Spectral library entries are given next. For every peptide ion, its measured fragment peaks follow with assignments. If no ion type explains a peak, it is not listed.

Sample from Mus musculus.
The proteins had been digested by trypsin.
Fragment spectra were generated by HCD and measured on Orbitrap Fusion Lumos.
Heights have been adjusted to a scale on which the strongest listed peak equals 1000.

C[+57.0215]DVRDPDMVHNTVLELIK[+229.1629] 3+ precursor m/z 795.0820
m/z: 198.087 Int.: 39 "int NT-H2O"
m/z: 213.087 Int.: 32 "int DP"
m/z: 215.139 Int.: 48 "int LE-CO"
m/z: 216.097 Int.: 63 "int NT"
m/z: 230.170 Int.: 312 "intact tag"
m/z: 243.133 Int.: 76 "int LE"
m/z: 252.109 Int.: 241 "int HN"
m/z: 276.064 Int.: 80 "b2"
m/z: 297.155 Int.: 40 "int NTV-H2O"
m/z: 315.166 Int.: 29 "int NTV"
m/z: 335.146 Int.: 71 "int HNT-H2O"
m/z: 353.157 Int.: 60 "int HNT"
m/z: 356.217 Int.: 43 "int LEL"
m/z: 371.204 Int.: 78 "int DVR"
m/z: 375.134 Int.: 45 "b3"
m/z: 376.275 Int.: 776 "y1"
m/z: 429.674 Int.: 57 "b7++"
m/z: 452.225 Int.: 50 "int VHNT"
m/z: 489.359 Int.: 545 "y2"
m/z: 495.194 Int.: 39 "b8++"
m/z: 514.207 Int.: 33 "b4-NH3"
m/z: 531.234 Int.: 84 "b4"
m/z: 580.255 Int.: 39 "int PDMVH"
m/z: 602.444 Int.: 441 "y3"
m/z: 613.258 Int.: 188 "b10++"
m/z: 613.759 Int.: 200 "b10++ M+1"
m/z: 629.234 Int.: 36 "b5-NH3"
m/z: 646.261 Int.: 381 "b5"
m/z: 670.280 Int.: 214 "b11++"
m/z: 670.780 Int.: 228 "b11++ M+1"
m/z: 711.798 Int.: 170 "b12-H2O++"
m/z: 712.298 Int.: 246 "b12-H2O++ M+1"
m/z: 713.475 Int.: 114 "y4-H2O"
m/z: 720.803 Int.: 135 "b12++"
m/z: 721.305 Int.: 179 "b12++ M+1"
m/z: 731.486 Int.: 503 "y4"
m/z: 761.333 Int.: 32 "b13-H2O++"
m/z: 761.831 Int.: 40 "b13-NH3++"
m/z: 770.338 Int.: 32 "b13++"
m/z: 770.837 Int.: 44 "b13++ M+1"
m/z: 844.570 Int.: 701 "y5"
m/z: 858.340 Int.: 795 "b7"
m/z: 891.397 Int.: 34 "b15++"
m/z: 943.638 Int.: 233 "y6"
m/z: 961.389 Int.: 60 "a8"
m/z: 989.380 Int.: 575 "b8"
m/z: 1044.686 Int.: 165 "y7"
m/z: 1060.454 Int.: 587 "a9"
m/z: 1071.430 Int.: 42 "b9-NH3"
m/z: 1072.427 Int.: 44 "b9-NH3 M+1"
m/z: 1088.449 Int.: 1000 "b9"
m/z: 1141.710 Int.: 47 "y8-NH3"
m/z: 1158.728 Int.: 128 "y8"
m/z: 1225.505 Int.: 102 "b10"
Confidence in the match: 0.99

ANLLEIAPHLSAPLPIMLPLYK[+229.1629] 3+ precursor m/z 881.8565
m/z: 136.076 Int.: 38 "imm. Y"
m/z: 169.061 Int.: 38 "b2-NH3"
m/z: 183.149 Int.: 319 "int PL-CO"
m/z: 186.087 Int.: 223 "b2"
m/z: 199.180 Int.: 30 "int LL-CO"
m/z: 207.124 Int.: 29 "int PH-CO"
m/z: 211.144 Int.: 311 "int PL"
m/z: 227.175 Int.: 30 "int LL"
m/z: 230.170 Int.: 262 "intact tag"
m/z: 235.119 Int.: 107 "int PH"
m/z: 243.134 Int.: 32 "int LE"
m/z: 251.150 Int.: 22 "int HL"
m/z: 271.177 Int.: 30 "a3"
m/z: 299.171 Int.: 183 "b3"
m/z: 306.157 Int.: 21 "int APH"
m/z: 342.184 Int.: 91 "int PIM"
m/z: 348.204 Int.: 24 "int PHL"
m/z: 375.241 Int.: 32 "y4++"
m/z: 376.276 Int.: 439 "y1"
m/z: 412.255 Int.: 52 "b4"
m/z: 419.240 Int.: 24 "int IAPH"
m/z: 435.235 Int.: 22 "int PHLS"
m/z: 506.271 Int.: 66 "int PHLSA"
m/z: 524.273 Int.: 26 "b5-NH3"
m/z: 539.339 Int.: 453 "y2"
m/z: 541.298 Int.: 51 "b5"
m/z: 652.423 Int.: 159 "y3"
m/z: 708.388 Int.: 29 "b7-NH3"
m/z: 725.419 Int.: 31 "b7"
m/z: 749.476 Int.: 1000 "y4"
m/z: 769.438 Int.: 25 "b15++"
m/z: 862.559 Int.: 99 "y5"
m/z: 959.532 Int.: 36 "b9"
m/z: 993.601 Int.: 55 "y6"
m/z: 1072.613 Int.: 38 "b10"
m/z: 1073.619 Int.: 48 "b10 M+1"
m/z: 1141.637 Int.: 20 "b11-H2O"
m/z: 1159.646 Int.: 36 "b11"
m/z: 1160.648 Int.: 50 "b11 M+1"
m/z: 1212.681 Int.: 45 "b12-H2O"
m/z: 1213.674 Int.: 61 "b12-H2O M+1"
m/z: 1230.685 Int.: 80 "b12"
m/z: 1231.688 Int.: 109 "b12 M+1"
m/z: 1327.732 Int.: 30 "b13"
m/z: 1412.829 Int.: 35 "a14"
m/z: 1413.822 Int.: 38 "a14 M+1"
m/z: 1440.823 Int.: 73 "b14"
Confidence in the match: 0.99

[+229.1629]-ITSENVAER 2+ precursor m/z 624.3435
m/z: 158.092 Int.: 90 "y1-NH3"
m/z: 175.119 Int.: 591 "y1"
m/z: 230.170 Int.: 1000 "intact tag"
m/z: 287.135 Int.: 83 "y2-NH3"
m/z: 315.259 Int.: 232 "a1"
m/z: 343.253 Int.: 183 "b1"
m/z: 358.171 Int.: 66 "y3-NH3"
m/z: 375.198 Int.: 81 "y3"
m/z: 444.303 Int.: 95 "b2"
m/z: 531.333 Int.: 108 "b3"
m/z: 571.282 Int.: 110 "y5-NH3"
m/z: 588.311 Int.: 166 "y5"
m/z: 615.338 Int.: 101 "precursor-H2O++"
m/z: 632.378 Int.: 72 "a4"
m/z: 660.375 Int.: 337 "b4"
m/z: 774.418 Int.: 570 "b5"
m/z: 804.386 Int.: 137 "y7"
m/z: 873.484 Int.: 271 "b6"
m/z: 888.403 Int.: 113 "y8-NH3"
m/z: 905.431 Int.: 426 "y8"
m/z: 944.522 Int.: 219 "b7"
m/z: 1073.567 Int.: 139 "b8"
Confidence in the match: 0.99